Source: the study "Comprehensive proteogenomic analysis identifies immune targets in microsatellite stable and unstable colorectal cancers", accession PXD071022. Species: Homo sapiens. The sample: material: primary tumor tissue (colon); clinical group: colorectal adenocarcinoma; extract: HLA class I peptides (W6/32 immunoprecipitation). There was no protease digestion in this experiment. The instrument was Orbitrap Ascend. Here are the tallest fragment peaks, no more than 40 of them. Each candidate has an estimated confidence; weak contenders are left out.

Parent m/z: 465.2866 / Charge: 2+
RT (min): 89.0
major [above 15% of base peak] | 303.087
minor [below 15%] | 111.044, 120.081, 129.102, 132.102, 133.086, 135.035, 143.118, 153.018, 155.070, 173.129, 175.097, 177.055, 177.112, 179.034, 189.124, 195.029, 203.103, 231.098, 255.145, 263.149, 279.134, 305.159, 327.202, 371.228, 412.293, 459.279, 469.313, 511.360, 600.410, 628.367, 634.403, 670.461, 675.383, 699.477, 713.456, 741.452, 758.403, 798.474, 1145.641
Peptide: TEVKGLLGL (prob. 99%)
Mods: none
Chemical formula: C42H76N10O13
Calculated monoisotopic mass: 928.5593 Da
Precursor error: -0.7 ppm
Matched intensity: 25%
Bond coverage: 5 of 8
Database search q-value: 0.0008
Source protein: Placenta-specific protein 9 (PLAC9, Q5JTB6)
Location: 65-73
Organism: Homo sapiens
Neutral mass: 928.559 Da
Matched peaks: 132.102 y(1), 189.124 y(2), 203.103 a(2), 231.098 b(2), 371.228 b(7)++, 412.293 int KGLL, 600.410 y(6), 628.367 b(6), 699.477 y(7), 713.456 a(7), 741.452 b(7), 798.474 b(8)